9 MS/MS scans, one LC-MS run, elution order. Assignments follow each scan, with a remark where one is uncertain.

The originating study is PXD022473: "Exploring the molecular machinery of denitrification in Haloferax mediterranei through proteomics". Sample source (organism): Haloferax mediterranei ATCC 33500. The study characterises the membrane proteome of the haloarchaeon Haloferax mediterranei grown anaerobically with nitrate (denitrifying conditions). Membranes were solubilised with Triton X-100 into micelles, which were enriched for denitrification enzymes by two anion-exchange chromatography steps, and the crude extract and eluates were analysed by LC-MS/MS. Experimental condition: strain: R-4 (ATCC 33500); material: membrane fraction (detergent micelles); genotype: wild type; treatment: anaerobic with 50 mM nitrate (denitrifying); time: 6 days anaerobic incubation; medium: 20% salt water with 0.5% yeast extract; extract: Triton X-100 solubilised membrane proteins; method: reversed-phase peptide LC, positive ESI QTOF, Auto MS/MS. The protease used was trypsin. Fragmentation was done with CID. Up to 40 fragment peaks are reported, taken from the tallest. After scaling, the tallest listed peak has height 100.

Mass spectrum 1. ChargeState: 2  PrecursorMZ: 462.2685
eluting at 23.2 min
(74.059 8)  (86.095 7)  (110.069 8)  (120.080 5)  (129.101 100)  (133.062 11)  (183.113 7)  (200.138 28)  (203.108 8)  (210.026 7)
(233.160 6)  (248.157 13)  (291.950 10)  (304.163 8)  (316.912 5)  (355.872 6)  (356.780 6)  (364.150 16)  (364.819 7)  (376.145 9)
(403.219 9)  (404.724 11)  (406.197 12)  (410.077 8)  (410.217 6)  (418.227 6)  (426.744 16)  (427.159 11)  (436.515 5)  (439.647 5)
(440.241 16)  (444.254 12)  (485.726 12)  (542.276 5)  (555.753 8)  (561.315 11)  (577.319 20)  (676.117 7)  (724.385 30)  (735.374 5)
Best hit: AKFESLTK
Confidence: 90%
Lower-ranked matches: none found
Modified residues: none
Molecular formula: C42H70N10O13
Theoretical neutral mass: 922.5124 Da
Precursor mass error: +10.9 ppm
Matched peaks: 248.157 y2; 577.319 y5; 724.385 y6; 426.744 y7²⁺; 200.138 b2; 129.101 y1-H2O; 418.227 y7-NH3²⁺; 183.113 b2-NH3; 364.150 internal-FES; 74.059 T immonium; 86.095 L/I immonium; 120.080 F immonium

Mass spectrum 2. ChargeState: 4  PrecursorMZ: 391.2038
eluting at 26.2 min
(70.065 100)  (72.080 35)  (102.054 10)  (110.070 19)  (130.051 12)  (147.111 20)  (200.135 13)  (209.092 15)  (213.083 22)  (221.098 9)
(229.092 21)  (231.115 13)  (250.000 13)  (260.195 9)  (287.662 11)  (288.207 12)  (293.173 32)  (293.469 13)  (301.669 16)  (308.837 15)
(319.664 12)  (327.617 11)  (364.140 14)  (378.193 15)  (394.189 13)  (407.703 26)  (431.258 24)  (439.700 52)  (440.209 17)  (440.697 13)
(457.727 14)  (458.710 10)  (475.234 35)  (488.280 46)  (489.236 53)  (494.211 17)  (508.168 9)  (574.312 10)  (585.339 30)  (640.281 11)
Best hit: AGRPM(+15.99)HPDVPGGNLK
Confidence: 90%
Lower-ranked matches: none found
Modified residues: oxidation on M5
Molecular formula: C66H108N22O20S
Theoretical neutral mass: 1560.7831 Da
Precursor mass error: +1.9 ppm
Matched peaks: 147.111 y1; 260.195 y2; 431.258 y4; 488.280 y5; 585.339 y6; 293.173 y6²⁺; 439.700 b8²⁺; 293.469 b8³⁺; 489.236 b9²⁺; 229.092 internal-GGN; 70.065 P immonium; 72.080 V immonium; 110.070 H immonium

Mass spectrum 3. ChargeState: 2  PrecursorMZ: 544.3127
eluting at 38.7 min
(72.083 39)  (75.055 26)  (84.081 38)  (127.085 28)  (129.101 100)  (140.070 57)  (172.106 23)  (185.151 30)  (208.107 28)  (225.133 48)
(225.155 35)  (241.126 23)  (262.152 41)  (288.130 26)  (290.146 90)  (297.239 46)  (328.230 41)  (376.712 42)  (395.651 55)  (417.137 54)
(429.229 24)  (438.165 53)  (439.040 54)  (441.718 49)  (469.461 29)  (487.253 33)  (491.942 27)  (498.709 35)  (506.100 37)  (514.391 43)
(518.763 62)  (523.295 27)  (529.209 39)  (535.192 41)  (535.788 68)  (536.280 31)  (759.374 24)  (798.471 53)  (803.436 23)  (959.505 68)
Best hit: KLQSILDDR
Confidence: 85%
Lower-ranked matches: none found
Modified residues: none
Molecular formula: C46H82N14O16
Theoretical neutral mass: 1086.6033 Da
Precursor mass error: +6.9 ppm
Matched peaks: 290.146 y2; 959.505 y8; 798.471 b7; 535.788 p-NH3²⁺; 84.081 K-NH3 immonium

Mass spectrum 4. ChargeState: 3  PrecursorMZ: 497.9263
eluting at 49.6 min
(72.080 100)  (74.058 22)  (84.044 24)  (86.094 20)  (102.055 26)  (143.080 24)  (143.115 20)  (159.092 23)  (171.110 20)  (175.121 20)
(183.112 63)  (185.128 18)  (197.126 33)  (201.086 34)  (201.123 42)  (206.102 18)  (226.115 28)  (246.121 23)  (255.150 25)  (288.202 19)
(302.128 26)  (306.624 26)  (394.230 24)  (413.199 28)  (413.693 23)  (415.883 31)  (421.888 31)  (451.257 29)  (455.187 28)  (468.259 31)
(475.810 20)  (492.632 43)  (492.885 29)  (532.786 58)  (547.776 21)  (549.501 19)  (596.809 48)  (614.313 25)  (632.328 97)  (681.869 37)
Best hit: EVAEEFYPRPVR
Confidence: 90%
Lower-ranked matches: none found
Modified residues: none
Molecular formula: C68H102N18O20
Theoretical neutral mass: 1490.7518 Da
Precursor mass error: +3.5 ppm
Matched peaks: 175.121 y1; 394.230 y6²⁺; 596.809 y9²⁺; 632.328 y10²⁺; 421.888 y10³⁺; 681.869 y11²⁺; 102.055 a1; 201.123 a2; 72.080 V immonium; 84.044 E-H2O immonium

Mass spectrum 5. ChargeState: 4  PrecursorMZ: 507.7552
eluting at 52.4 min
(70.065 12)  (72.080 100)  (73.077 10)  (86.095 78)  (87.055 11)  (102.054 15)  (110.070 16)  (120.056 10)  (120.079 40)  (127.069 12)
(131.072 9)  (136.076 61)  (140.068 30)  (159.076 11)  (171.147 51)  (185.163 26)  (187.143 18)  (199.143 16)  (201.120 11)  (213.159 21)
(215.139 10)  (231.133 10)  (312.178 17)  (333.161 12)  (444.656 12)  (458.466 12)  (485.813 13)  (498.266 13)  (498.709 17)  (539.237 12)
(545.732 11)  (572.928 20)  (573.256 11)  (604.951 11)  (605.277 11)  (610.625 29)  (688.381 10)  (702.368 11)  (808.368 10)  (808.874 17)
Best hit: VVITADHGEAFGEYNIHR
Confidence: 90%
Lower-ranked matches: none found
Modified residues: none
Molecular formula: C90H134N26O28
Theoretical neutral mass: 2026.9861 Da
Precursor mass error: +2.8 ppm
Matched peaks: 312.178 y2; 702.368 y5; 808.368 y14²⁺; 539.237 y14³⁺; 572.928 y15³⁺; 610.625 y16³⁺; 199.143 b2; 171.147 a2; 185.163 internal-VI-CO; 187.143 internal-IT-CO; 213.159 internal-VI; 215.139 internal-IT; 72.080 V immonium; 86.095 L/I immonium; 87.055 N immonium; 102.054 E immonium; 110.070 H immonium; 120.079 F immonium; 136.076 Y immonium; 808.874 y14²⁺ 13C

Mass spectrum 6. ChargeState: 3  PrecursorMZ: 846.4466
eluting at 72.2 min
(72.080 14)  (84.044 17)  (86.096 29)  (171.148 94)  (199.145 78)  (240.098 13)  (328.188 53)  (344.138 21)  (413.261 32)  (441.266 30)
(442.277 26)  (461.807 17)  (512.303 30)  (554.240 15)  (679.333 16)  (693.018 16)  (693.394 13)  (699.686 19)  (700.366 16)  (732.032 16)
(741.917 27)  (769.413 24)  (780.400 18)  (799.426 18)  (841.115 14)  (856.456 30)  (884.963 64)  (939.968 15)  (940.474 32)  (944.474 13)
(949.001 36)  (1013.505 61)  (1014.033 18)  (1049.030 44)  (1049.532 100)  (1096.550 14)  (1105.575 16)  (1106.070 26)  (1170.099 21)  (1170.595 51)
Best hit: VVELAEQGNDPSQIGLALRDEGVK
Confidence: 90%
Lower-ranked matches: none found
Modified residues: none
Molecular formula: C108H181N31O39
Theoretical neutral mass: 2536.3133 Da
Precursor mass error: +1.8 ppm
Matched peaks: 693.394 y13²⁺; 741.917 y14²⁺; 799.426 y15²⁺; 856.456 y16²⁺; 884.963 y17²⁺; 949.001 y18²⁺; 1013.505 y19²⁺; 1049.030 y20²⁺; 1105.575 y21²⁺; 1170.099 y22²⁺; 780.400 y22³⁺; 199.145 b2; 328.188 b3; 441.266 b4; 512.303 b5; 769.413 b7; 940.474 b9; 1096.550 y21-H2O²⁺; 171.148 a2; 72.080 V immonium; 84.044 E-H2O immonium; 86.096 L/I immonium; 1049.532 y20²⁺ 13C; 1106.070 y21²⁺ 13C; 1170.595 y22²⁺ 13C

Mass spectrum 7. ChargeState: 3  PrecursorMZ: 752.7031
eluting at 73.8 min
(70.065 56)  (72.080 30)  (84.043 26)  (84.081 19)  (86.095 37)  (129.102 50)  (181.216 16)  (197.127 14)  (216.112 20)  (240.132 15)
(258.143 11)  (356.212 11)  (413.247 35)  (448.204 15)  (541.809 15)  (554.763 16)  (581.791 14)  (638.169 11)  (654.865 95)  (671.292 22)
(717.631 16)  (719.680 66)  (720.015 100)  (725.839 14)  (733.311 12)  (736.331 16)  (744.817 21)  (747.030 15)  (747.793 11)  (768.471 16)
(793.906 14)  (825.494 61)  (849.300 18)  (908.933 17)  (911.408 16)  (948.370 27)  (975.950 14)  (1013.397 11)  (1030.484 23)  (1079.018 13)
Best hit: VPGWDDYDPEEKGPVLNGLR
Confidence: 90%
Lower-ranked matches: none found
Modified residues: none
Molecular formula: C101H150N26O33
Theoretical neutral mass: 2255.0859 Da
Precursor mass error: +0.7 ppm
Matched peaks: 768.471 y7; 825.494 y8; 413.247 y8²⁺; 541.809 y10²⁺; 654.865 y12²⁺; 793.906 y14²⁺; 908.933 y16²⁺; 1030.484 y18²⁺; 1079.018 y19²⁺; 719.680 y19³⁺; 197.127 b2; 948.370 b8; 744.817 b13²⁺; 975.950 b18-H2O²⁺; 747.030 p-NH3³⁺; 240.132 internal-EK-H2O; 258.143 internal-EK; 70.065 P immonium; 72.080 V immonium; 84.043 E-H2O immonium; 84.081 K-NH3 immonium; 86.095 L/I immonium; 720.015 y19³⁺ 13C

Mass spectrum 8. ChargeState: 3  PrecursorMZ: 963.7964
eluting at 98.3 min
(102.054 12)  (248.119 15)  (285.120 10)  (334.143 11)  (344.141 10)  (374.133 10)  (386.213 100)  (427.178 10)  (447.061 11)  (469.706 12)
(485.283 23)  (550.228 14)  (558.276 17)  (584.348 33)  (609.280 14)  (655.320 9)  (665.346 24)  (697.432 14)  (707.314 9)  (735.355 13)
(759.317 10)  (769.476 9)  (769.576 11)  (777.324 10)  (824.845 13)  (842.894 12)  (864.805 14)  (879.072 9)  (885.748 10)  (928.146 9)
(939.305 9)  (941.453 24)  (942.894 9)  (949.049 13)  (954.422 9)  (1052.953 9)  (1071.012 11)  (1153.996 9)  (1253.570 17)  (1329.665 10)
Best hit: GHDFVLNATFDEVDPADYDALVVPGGR
Confidence: 60%
Lower-ranked matches: none found
Matched peaks: 386.213 y4; 485.283 y5; 584.348 y6; 697.432 y7; 1329.665 y13; 665.346 y13²⁺; 609.280 b11²⁺; 344.141 internal-DEV; 102.054 E immonium

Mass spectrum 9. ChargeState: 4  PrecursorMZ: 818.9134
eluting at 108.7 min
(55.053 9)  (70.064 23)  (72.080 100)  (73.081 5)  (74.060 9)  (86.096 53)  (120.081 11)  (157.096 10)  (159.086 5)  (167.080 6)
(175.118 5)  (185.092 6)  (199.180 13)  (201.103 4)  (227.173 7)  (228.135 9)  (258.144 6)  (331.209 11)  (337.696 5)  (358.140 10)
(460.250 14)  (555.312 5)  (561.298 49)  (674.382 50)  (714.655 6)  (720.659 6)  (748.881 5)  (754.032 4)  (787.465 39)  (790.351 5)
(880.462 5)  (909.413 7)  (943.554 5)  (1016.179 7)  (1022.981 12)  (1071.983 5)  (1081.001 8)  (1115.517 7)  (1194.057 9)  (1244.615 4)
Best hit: AGVPMEDMEFIQFHPTTLPSTGVLITEGVR
Confidence: 90%
Lower-ranked matches: none found
Modified residues: none
Molecular formula: C146H230N36O45S2
Theoretical neutral mass: 3271.6257 Da
Precursor mass error: -0.4 ppm
Matched peaks: 175.118 y1; 331.209 y3; 460.250 y4; 561.298 y5; 674.382 y6; 337.696 y6²⁺; 787.465 y7; 943.554 y9; 228.135 b3; 1022.981 b18²⁺; 1194.057 b22²⁺; 157.096 internal-GV; 167.080 internal-PS-H2O; 185.092 internal-PS; 199.180 internal-LI-CO; 227.173 internal-LI; 258.144 internal-TGV; 358.140 internal-PME; 555.312 internal-PSTGVL; 70.064 P immonium; 72.080 V immonium; 74.060 T immonium; 86.096 L/I immonium; 120.081 F immonium